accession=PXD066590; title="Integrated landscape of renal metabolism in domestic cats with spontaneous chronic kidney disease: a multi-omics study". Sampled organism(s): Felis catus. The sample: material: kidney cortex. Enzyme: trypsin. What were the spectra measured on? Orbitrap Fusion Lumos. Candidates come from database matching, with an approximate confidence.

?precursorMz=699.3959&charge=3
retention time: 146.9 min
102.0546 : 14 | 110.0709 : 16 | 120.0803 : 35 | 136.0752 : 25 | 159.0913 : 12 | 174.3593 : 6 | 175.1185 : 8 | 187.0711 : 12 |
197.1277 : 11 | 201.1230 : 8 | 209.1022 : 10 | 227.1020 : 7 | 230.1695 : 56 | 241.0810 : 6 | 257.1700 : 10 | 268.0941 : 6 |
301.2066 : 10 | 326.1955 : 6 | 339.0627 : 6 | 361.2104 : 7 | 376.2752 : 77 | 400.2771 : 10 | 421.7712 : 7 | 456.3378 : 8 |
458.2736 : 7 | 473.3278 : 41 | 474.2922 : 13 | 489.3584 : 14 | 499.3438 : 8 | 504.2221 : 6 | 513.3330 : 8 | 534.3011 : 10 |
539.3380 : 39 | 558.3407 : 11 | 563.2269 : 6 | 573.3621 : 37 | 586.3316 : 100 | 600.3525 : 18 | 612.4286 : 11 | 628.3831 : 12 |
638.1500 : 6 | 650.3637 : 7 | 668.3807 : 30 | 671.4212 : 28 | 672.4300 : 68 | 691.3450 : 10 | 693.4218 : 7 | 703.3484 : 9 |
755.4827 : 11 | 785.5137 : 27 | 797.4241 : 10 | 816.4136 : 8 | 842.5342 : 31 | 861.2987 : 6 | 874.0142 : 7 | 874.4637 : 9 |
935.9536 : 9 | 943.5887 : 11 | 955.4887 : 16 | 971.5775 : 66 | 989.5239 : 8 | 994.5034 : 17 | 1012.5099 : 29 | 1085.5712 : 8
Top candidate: (tmt)-MIVVLGEIGGTEEYK(tmt) (prob. 99%)
PTMs: a TMT 6/10/11-plex tag on the N-terminus and a TMT 6/10/11-plex tag on K15; Chemical formula: C89[13C]8H160N18[15N]2O28S; Monoisotopic mass: 2095.1641 Da; Precursor error: +0.9 ppm; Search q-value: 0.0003; Residues the ladder does not order: G10-T11
Identified fragments: 376.2752 (y1) | 539.3380 (y2) | 668.3807 (y3) | 797.4241 (y4) | 955.4887 (y6) | 1012.5099 (y7) | 361.2104 (b1) | 474.2922 (b2) | 573.3621 (b3) | 672.4300 (b4) | 785.5137 (b5) | 842.5342 (b6) | 971.5775 (b7) | 650.3637 (y3-H2O) | 994.5034 (y7-H2O) | 943.5887 (a7) | 187.0711 (internal GE) | 102.0546 (imm. E) | 136.0752 (imm. Y) | 230.1695 (tag ion)